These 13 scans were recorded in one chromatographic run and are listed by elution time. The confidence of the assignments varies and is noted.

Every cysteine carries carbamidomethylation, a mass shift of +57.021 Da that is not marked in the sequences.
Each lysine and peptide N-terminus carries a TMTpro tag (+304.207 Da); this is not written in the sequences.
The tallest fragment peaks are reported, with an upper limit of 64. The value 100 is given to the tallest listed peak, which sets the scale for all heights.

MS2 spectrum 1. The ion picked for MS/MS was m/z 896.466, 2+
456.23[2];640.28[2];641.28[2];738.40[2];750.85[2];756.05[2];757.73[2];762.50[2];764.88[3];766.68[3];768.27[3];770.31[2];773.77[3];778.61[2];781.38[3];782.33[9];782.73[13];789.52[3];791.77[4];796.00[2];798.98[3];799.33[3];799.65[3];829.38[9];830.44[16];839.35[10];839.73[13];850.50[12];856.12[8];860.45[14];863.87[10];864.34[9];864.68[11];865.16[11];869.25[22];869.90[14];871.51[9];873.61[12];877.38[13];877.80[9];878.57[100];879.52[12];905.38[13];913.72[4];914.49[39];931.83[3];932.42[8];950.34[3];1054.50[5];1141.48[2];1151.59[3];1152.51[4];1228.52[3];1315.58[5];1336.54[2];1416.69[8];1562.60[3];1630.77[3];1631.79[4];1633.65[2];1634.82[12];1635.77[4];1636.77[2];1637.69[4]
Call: ATSSSPSSAAPSPSPR via the M+1 peak, weak
Assigned peaks: 869.25 (y9), 782.73 (y8), 1151.59 (b10), 640.28 (y6), 738.40 (b5), 456.23 (y4)

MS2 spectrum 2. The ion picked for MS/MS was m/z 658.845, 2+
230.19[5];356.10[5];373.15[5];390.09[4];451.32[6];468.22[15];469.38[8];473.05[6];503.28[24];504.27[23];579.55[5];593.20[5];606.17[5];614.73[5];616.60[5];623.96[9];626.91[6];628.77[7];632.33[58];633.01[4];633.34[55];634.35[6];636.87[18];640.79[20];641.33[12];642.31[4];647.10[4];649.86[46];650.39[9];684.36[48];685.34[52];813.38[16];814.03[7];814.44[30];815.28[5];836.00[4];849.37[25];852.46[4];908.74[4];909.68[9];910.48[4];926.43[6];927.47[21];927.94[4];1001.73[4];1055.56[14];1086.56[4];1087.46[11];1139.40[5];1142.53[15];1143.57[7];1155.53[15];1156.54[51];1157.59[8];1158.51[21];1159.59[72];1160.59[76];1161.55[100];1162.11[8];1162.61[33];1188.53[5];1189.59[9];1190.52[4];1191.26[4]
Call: YTDEIQSR via the M+1 peak, strong; or YTDEIQ(deam)SR, very weak
Deamidation and a 13C precursor both add about 1 Da.
Order not shown by the fragments: T2-D3, Q6-R8
Assigned peaks (best match): 632.33 (y5), 684.36 (b3), 503.28 (y4), 813.38 (b4), 468.22 (b1), 926.43 (b5), 373.15 (y3-NH3), 390.09 (y3)

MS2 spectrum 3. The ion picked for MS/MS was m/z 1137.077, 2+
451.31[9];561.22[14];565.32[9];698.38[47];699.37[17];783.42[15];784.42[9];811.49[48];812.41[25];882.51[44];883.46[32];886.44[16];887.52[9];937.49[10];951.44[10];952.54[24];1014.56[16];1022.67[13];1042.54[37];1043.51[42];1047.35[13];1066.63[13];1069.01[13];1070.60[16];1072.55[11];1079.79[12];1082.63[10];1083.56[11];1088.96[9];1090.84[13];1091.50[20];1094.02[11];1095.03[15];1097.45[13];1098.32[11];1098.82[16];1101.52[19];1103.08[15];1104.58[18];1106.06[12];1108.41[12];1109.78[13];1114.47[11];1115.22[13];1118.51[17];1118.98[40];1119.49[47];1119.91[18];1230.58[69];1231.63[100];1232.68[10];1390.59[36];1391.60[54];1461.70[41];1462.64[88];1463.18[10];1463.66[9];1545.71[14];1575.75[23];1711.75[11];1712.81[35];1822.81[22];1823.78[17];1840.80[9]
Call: QQHIACPSCGTYNK via the M+1 peak, strong
Order not shown by the fragments: Q1-Q2, P7-C9, G10-Y12
Assigned peaks: 1230.58 (y8), 811.49 (b4), 698.38 (b3), 882.51 (b5), 1461.70 (y10), 1042.54 (b6), 1390.59 (y9), 883.46 (b5 iso1), 1822.81 (y13-NH3), 1823.78 (y13-NH3 iso1), 699.37 (b3 iso1), 1014.56 (a6), 886.44 (y5), 783.42 (a4), 561.22 (b2), 1711.75 (y12), 451.31 (y1), 565.32 (y2), 887.52 (y5 iso1)

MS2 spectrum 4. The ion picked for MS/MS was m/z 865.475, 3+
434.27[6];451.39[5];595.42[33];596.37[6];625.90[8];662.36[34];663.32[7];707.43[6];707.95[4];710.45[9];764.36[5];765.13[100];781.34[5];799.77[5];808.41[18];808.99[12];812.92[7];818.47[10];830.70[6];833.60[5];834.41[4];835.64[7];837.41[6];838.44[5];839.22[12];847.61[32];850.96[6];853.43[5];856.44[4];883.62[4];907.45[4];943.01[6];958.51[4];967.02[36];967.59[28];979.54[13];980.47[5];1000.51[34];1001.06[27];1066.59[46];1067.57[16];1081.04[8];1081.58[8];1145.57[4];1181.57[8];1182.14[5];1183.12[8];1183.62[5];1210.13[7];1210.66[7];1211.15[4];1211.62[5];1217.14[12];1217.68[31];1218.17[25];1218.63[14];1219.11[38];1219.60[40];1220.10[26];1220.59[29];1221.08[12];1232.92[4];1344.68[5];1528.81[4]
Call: EIN(deam)GVKYDSPTADGSK, very strong
Order not shown by the fragments: I2-N3, G4-V5, P10-T11, G14-S15
Assigned peaks: 765.13 (b8^2), 1066.59 (y8), 967.02 (y13^2), 1000.51 (b13^2), 662.36 (b3), 595.42 (y3), 808.41 (b9^2), 1067.57 (y8 iso1), 979.54 (y7), 818.47 (b5), 710.45 (y4), 625.90 (b6^2), 1181.57 (y9), 1081.04 (y15^2), 663.32 (b3 iso1), 707.43 (b7^2), 943.01 (b12^2), 596.37 (y3 iso1), 451.39 (y1), 781.34 (y5), 1344.68 (y10), 980.47 (y7 iso1), 1528.81 (b8), 907.45 (b11^2)

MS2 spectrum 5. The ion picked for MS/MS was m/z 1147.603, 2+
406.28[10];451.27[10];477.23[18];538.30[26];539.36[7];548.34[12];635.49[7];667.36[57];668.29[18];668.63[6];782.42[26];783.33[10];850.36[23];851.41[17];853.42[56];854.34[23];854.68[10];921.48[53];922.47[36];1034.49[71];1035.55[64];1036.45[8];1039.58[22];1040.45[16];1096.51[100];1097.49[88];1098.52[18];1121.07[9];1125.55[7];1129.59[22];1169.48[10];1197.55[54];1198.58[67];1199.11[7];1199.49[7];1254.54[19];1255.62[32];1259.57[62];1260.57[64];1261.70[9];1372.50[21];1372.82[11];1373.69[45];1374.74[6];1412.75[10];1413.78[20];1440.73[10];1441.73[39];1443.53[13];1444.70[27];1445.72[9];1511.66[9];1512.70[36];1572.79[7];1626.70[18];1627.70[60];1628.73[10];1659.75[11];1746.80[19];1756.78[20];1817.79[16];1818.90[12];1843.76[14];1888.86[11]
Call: TAASSQ(deam)ALYGWADESK, moderate; or TAASSQALYGWADESK via the M+1 peak, very weak
Deamidation and a 13C precursor both add about 1 Da.
Assigned peaks (best match): 1096.51 (y7), 1097.49 (y7 iso1), 1198.58 (b9), 1259.57 (y8), 1627.70 (b13), 667.36 (y3), 853.42 (y5), 1441.73 (b11), 1512.70 (b12), 1255.62 (b10), 782.42 (y4), 538.30 (y2), 854.34 (y5 iso1), 1039.58 (y6), 1756.78 (b14), 1746.80 (y13), 668.29 (y3 iso1), 477.23 (b2), 851.41 (b6), 1040.45 (y6 iso1), 1817.79 (y14), 1843.76 (b15), 1818.90 (y14 iso1), 548.34 (b3), 1372.82 (y9), 1888.86 (y15), 1659.75 (y12), 783.33 (y4 iso1), 1628.73 (b13 iso1), 406.28 (b1), 451.27 (y1), 539.36 (y2 iso1), 1572.79 (y11), 635.49 (b4)

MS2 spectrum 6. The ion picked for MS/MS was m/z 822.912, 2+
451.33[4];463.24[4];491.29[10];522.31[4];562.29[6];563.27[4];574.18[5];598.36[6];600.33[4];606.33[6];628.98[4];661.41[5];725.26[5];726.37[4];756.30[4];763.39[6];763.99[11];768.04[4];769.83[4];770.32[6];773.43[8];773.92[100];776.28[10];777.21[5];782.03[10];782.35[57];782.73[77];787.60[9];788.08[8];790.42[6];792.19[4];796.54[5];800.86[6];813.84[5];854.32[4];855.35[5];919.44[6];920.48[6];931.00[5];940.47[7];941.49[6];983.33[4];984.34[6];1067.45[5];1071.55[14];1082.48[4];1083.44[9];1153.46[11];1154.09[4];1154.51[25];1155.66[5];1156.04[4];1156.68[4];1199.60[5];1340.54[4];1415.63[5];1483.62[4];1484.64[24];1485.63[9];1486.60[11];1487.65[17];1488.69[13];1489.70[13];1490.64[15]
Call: WAVEEFTACAR via the M+1 peak, moderate
Assigned peaks: 1153.46 (y10), 491.29 (b1), 773.43 (b4-NH3), 790.42 (b4), 562.29 (b2), 919.44 (b5), 661.41 (b3), 725.26 (y6), 983.33 (y8), 1082.48 (y9), 463.24 (a1), 854.32 (y7)

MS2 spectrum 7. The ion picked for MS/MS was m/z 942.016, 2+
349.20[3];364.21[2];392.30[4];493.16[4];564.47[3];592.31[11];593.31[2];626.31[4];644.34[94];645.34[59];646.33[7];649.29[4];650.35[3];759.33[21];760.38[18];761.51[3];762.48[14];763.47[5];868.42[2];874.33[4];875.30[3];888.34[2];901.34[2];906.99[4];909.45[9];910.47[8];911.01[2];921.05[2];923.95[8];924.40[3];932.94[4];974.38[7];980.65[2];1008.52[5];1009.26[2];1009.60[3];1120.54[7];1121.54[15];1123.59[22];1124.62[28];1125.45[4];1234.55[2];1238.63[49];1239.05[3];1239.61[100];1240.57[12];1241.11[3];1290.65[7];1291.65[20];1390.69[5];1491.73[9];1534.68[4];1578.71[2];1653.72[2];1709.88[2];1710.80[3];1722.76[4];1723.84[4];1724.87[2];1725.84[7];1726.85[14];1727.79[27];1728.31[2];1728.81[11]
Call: STVGLFVDDPVVSSR via the M+1 peak, very strong
Order not shown by the fragments: P10-V12, S13-R15
Assigned peaks: 644.34 (y6), 1238.63 (b9), 1123.59 (b8), 759.33 (y7), 762.48 (b5), 592.31 (b3), 909.45 (b6), 1120.54 (y10), 1290.65 (y12), 1008.52 (b7), 763.47 (b5 iso1), 649.29 (b4), 493.16 (b2), 392.30 (b1), 874.33 (y8), 626.31 (y6-H2O), 564.47 (a3), 875.30 (y8 iso1), 349.20 (y3), 593.31 (b3 iso1), 980.65 (a7), 364.21 (a1)

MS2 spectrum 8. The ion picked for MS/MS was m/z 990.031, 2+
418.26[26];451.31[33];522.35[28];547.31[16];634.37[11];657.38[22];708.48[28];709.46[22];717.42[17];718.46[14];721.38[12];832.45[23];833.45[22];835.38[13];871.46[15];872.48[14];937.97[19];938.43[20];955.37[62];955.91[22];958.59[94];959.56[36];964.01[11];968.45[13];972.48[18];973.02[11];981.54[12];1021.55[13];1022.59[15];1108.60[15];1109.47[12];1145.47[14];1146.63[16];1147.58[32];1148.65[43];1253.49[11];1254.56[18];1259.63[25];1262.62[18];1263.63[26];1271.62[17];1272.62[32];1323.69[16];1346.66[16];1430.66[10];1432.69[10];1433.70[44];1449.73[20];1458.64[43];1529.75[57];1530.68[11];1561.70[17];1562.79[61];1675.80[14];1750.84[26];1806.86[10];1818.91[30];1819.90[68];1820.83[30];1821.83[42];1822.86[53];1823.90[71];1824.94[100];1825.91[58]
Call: LESSGGWSYWAK, very strong
Peptide ends: one end was not made by the enzyme
Order not shown by the fragments: none
Assigned peaks: 958.59 (y5), 959.56 (y5 iso1), 451.31 (y1), 708.48 (y3), 522.35 (y2), 418.26 (b1), 1561.70 (y11), 1271.62 (b9), 547.31 (b2), 1108.60 (b8), 871.46 (y4), 835.38 (b6), 1021.55 (b7), 721.38 (b4), 1109.47 (b8 iso1), 634.37 (b3), 1432.69 (y10)

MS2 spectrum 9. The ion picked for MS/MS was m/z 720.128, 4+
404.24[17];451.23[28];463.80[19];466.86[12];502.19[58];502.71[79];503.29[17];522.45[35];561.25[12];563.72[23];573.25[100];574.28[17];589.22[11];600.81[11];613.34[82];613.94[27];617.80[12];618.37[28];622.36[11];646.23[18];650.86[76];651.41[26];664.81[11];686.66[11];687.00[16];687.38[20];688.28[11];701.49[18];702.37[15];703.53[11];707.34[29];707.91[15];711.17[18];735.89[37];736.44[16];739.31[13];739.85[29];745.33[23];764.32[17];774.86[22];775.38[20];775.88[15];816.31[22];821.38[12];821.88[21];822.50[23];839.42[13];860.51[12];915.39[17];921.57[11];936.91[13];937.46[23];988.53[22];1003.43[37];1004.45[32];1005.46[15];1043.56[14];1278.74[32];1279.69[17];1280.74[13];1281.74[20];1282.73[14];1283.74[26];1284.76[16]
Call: VPTVTFGDLDGAAQPVPPSESAPYR via the M+2 peak, strong
Order not shown by the fragments: P2-V4, T5-L9, D10-A12, Q14-V16, P17-R25
Assigned peaks: 502.71 (y9^2), 1003.43 (y9), 774.86 (b13^2), 988.53 (b7-H2O), 821.88 (y16^2), 701.49 (b4), 404.24 (b1), 936.91 (b16^2), 739.31 (b12^2), 664.81 (y12^2)

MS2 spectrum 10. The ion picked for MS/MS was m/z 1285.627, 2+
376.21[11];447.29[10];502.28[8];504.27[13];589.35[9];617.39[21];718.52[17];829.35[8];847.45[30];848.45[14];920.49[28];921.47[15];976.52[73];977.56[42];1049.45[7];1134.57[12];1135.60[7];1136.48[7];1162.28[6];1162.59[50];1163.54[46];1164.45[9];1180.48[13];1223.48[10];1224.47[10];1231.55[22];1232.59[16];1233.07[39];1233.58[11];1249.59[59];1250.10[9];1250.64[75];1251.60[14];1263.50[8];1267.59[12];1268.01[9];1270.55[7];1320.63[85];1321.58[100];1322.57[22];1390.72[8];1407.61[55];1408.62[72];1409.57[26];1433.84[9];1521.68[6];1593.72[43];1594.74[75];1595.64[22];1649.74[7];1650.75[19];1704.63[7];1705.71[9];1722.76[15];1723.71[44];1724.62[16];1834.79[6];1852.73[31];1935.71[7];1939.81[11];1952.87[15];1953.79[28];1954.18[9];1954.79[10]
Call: AAGLTEEWSPSSESMAEVLDR via the M+1 peak, very strong
Order not shown by the fragments: S14-E17, V18-R21
Assigned peaks: 1320.63 (y12), 976.52 (b7), 1249.59 (b9), 1407.61 (y13), 1162.59 (b8), 1163.54 (b8 iso1), 1593.72 (y14), 977.56 (b7 iso1), 847.45 (b6), 920.49 (y8), 1231.55 (b9-H2O), 617.39 (b4), 718.52 (b5), 1232.59 (b9-H2O iso1), 1722.76 (y15), 1952.87 (y17), 921.47 (y8 iso1), 848.45 (b6 iso1), 504.27 (b3), 1134.57 (a8), 376.21 (b1), 447.29 (b2), 1223.48 (y11), 1705.71 (y15-NH3), 589.35 (a4), 1433.84 (b11), 829.35 (b6-H2O), 502.28 (y4), 1049.45 (y9), 1935.71 (y17-NH3), 1649.74 (b13), 1704.63 (y15-H2O), 1834.79 (y16-NH3)

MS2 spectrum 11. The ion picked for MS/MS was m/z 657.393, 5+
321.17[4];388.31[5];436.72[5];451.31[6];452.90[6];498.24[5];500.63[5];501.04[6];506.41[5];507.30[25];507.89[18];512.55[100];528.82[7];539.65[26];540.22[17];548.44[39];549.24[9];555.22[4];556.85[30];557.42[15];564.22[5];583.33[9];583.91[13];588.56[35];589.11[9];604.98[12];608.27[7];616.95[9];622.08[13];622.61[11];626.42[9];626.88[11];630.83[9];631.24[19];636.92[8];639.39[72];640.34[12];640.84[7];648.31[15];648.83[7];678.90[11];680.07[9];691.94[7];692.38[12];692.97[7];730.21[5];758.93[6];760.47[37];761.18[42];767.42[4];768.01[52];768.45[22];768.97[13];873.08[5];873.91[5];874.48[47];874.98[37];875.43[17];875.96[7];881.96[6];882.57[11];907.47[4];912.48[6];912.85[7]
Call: LVYKPFYPMPSAALKDPK via the M+1 peak, very strong
Order not shown by the fragments: L1-K4, P5-F6, P8-M9, P10-A13, L14-D16
Assigned peaks: 512.55 (y9^3), 768.01 (y9^2), 874.48 (b9^2), 548.44 (y2), 760.47 (b7^2), 588.56 (y11^3), 556.85 (b4^2), 604.98 (y5^2), 678.90 (b6^2), 451.31 (y1), 881.96 (y11^2)

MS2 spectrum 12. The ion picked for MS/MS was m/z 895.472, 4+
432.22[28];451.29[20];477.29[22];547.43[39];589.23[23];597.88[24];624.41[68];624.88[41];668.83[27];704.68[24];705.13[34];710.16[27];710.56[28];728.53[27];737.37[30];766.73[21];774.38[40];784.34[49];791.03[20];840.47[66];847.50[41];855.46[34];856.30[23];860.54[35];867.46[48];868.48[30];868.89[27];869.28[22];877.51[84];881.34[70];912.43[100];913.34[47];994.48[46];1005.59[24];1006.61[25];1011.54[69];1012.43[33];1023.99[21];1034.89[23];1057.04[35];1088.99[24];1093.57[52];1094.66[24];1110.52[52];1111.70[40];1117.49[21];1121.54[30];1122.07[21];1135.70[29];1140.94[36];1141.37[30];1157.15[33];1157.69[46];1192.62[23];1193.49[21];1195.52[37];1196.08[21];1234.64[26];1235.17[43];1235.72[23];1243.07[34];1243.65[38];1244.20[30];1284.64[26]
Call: GDPYSGLVTAADDLKADAVVVGASEQAGHR via the M+1 peak, very strong
Order not shown by the fragments: G1-D2, P3-Y4, S5-G6, T9-A10, L14-K15, A16-V19, S24-R30
Assigned peaks: 912.43 (y9), 881.34 (b6), 1011.54 (y10), 1093.57 (b8), 1110.52 (y11), 784.34 (y7), 913.34 (y9 iso1), 994.48 (b7), 1111.70 (y11 iso1), 1243.65 (y22^2), 1057.04 (b15^2), 855.46 (y8), 1157.15 (y20^2), 1012.43 (y10 iso1), 737.37 (b4), 1121.54 (y19^2), 668.83 (b11^2), 1006.61 (y17^2), 1094.66 (b8 iso1), 856.30 (y8 iso1), 1192.62 (y21^2 or y12-NH3), 477.29 (b2)

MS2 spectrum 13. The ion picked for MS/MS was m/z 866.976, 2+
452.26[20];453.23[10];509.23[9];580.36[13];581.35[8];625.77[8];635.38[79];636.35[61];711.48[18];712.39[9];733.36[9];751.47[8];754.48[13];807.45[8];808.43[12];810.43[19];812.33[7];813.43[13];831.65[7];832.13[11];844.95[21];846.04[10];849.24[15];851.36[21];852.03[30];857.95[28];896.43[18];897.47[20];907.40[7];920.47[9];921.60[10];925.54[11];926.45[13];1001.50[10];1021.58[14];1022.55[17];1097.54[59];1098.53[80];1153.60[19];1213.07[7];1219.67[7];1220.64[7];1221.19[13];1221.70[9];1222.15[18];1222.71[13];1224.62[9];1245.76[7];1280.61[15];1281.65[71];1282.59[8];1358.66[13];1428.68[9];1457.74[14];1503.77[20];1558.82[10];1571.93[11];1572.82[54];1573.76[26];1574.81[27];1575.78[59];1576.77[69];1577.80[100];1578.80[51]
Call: FGAMTLGDFLVTR via the M+1 peak, very strong
Order not shown by the fragments: G7-D8, F9-R13
Assigned peaks: 635.38 (y5), 1097.54 (b8), 452.26 (b1), 711.48 (b4), 1280.61 (y12), 1021.58 (y9), 580.36 (b3), 925.54 (b6), 509.23 (b2), 712.39 (b4 iso1), 920.47 (y8), 733.36 (y6-NH3), 807.45 (y7), 907.40 (b6-H2O), 812.33 (b5)

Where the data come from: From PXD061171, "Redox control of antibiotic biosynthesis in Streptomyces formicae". Sample source (organism): Streptomyces formicae. For digestion, trypsin was used. Mass spectrometer: Orbitrap Eclipse. Fragmentation method: CID. The fragment scans are low resolution (about ±0.5 m/z).